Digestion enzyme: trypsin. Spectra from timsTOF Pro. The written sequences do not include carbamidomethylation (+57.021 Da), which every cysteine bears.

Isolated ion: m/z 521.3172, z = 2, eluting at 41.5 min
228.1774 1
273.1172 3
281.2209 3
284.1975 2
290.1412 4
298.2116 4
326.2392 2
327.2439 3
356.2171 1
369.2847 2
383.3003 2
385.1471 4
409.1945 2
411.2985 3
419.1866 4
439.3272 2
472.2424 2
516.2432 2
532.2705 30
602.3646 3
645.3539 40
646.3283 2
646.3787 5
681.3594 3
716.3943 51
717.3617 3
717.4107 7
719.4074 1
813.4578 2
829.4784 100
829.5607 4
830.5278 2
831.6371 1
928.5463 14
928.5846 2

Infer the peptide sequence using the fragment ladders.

With a charge of 2+, the precursor at m/z 521.3172 amounts to 1040.620 Da as a neutral molecule.

y series from the C-terminal end, starting value H2O + H+ (19.018):
y2 290.1412: +271.1234 = possibly D + R
y3 419.1866: +129.0454 = E
y4 532.2705: +113.0839 = L/I
y5 645.3539: +113.0834 = L/I
y6 716.3943: +71.0404 = A
y7 829.4784: +113.0841 = L/I
y8 928.5463: +99.0679 = V
What remains between the final y ion and the whole peptide (MH+)? 113.08 = L/I

What the steps support is LVLALLE[271.1234 Da]; they leave the rest open. I and L are not distinguished.

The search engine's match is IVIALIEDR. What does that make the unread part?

271.1234 = DR (calculated 271.128)
The peptide's calculated mass is 1040.623 Da.

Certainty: confident, 99%
Marked peaks: 273.1172 [y2-NH3]; 284.1975 [internal-VIA]; 290.1412 [y2]; 298.2116 [internal-IAL]; 326.2392 [b3]; 356.2171 [internal-LIE]; 419.1866 [y3]; 532.2705 [y4]; 645.3539 [y5]; 716.3943 [y6]; 829.4784 [y7]; 928.5463 [y8]